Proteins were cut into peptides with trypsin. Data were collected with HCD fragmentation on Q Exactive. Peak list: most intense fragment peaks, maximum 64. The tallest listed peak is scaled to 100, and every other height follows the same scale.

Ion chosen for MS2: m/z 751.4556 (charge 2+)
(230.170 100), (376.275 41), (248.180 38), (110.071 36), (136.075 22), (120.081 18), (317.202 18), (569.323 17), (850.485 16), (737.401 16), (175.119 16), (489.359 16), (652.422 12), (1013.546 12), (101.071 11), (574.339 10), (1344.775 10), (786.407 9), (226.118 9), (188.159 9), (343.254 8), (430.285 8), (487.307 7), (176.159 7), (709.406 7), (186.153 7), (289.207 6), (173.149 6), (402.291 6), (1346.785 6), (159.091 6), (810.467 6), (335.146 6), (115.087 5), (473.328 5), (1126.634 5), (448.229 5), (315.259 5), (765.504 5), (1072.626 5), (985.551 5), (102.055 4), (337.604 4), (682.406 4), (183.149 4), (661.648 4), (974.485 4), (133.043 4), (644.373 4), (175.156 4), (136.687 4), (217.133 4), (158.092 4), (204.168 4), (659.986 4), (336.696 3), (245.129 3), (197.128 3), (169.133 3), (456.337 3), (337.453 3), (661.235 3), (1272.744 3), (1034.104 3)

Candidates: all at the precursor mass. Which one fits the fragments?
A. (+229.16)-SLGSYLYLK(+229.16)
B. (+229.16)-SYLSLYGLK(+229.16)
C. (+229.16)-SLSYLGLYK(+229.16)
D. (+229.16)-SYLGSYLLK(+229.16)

Option A. Count the b and y ions that match: 13 for A, 5 for B, 7 for C and 7 for D.

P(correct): 0.99
Fragment ions: 136.075 -> Imm-Y | 230.170 -> intact tag | 289.207 -> a1 | 317.202 -> b1 | 376.275 -> y1 | 402.291 -> a2 | 430.285 -> b2 | 487.307 -> b3 | 489.359 -> y2 | 574.339 -> b4 | 652.422 -> y3 | 709.406 -> a5 | 737.401 -> b5 | 765.504 -> y4 | 850.485 -> b6 | 985.551 -> a7 | 1013.546 -> b7 | 1072.626 -> y7 | 1126.634 -> b8